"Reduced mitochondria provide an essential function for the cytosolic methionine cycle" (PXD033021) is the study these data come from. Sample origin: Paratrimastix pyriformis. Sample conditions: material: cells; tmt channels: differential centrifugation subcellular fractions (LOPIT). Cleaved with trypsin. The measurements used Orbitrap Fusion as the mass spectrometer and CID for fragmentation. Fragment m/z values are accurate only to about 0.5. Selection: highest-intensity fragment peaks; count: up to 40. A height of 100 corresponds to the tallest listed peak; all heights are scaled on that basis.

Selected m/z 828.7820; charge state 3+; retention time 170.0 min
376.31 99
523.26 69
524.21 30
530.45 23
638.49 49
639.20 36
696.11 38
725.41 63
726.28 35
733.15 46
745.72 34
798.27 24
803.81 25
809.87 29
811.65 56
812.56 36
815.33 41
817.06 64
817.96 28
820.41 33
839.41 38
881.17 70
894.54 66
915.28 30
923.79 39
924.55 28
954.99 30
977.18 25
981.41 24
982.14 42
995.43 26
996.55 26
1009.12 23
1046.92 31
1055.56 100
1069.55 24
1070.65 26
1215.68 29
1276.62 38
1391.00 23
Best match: (+229.16)-C(+57.02)PFLM(+15.99)TPALLQELSDFK(+229.16)
ID confidence: 90%
Modified residues: a TMT 6/10/11-plex tag on the N-terminus, carbamidomethylation on C1, oxidation on M5 and a TMT 6/10/11-plex tag on K17 | Elemental formula: C108[13C]8H184N22[15N]2O31S2 | Mass error: +1.3 ppm | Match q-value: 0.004 | Source protein: Protein SDA1 (PAPYR_3715, A0ABQ8UTD5) | Protein positions: 412-428 | Order not shown by the fragments: C1-M5, P7-L9, L10-L13
Peak assignments:
376.31	y1
523.26	y2
638.49	y3
725.41	y4
745.72	y11²⁺
894.54	b5
995.43	b6
1276.62	b9
639.20	b9²⁺
923.79	b14²⁺
981.41	b15²⁺
915.28	b14-H2O²⁺
524.21	y2 iso1
726.28	y4 iso1